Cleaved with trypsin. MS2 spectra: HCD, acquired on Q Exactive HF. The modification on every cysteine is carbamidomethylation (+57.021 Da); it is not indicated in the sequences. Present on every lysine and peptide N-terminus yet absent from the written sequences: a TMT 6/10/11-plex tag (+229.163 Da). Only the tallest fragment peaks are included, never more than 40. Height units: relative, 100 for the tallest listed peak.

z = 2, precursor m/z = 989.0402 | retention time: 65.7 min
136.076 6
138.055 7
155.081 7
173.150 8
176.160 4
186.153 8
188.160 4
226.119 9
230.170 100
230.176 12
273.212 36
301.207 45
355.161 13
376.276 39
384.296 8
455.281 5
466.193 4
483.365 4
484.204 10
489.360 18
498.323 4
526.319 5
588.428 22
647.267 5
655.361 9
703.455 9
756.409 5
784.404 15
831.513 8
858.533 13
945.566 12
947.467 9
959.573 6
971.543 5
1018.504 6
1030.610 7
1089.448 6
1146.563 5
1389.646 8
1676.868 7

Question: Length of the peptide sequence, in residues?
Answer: Peptide length = 14 residues.

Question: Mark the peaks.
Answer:
* 376.28 = y1
* 489.36 = y2
* 588.43 = y3
* 703.46 = y4
* 831.51 = y5
* 959.57 = y6
* 1030.61 = y7
* 1676.87 = y13
* 301.21 = b1
* 455.28 = b3
* 526.32 = b4
* 655.36 = b5
* 784.40 = b6
* 947.47 = b7
* 1018.50 = b8
* 1146.56 = b9
* 1389.65 = b11
* 273.21 = a1
* 498.32 = a4
* 756.41 = a6
* 155.08 = int(PG)
* 226.12 = int(PGA)
* 355.16 = int(PGAE)
* 484.20 = int(PGAEE)
* 647.27 = int(PGAEEY)
* 136.08 = immonium Y
* 230.17 = whole tag

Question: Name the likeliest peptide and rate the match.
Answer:
1. APGAEEYAQQDVLK | 99%

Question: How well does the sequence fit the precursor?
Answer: The theoretical m/z is 989.0383, which gives an error of +1.9 ppm.

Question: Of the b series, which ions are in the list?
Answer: b1, b3, b4, b5, b6, b7, b8, b9 and b11.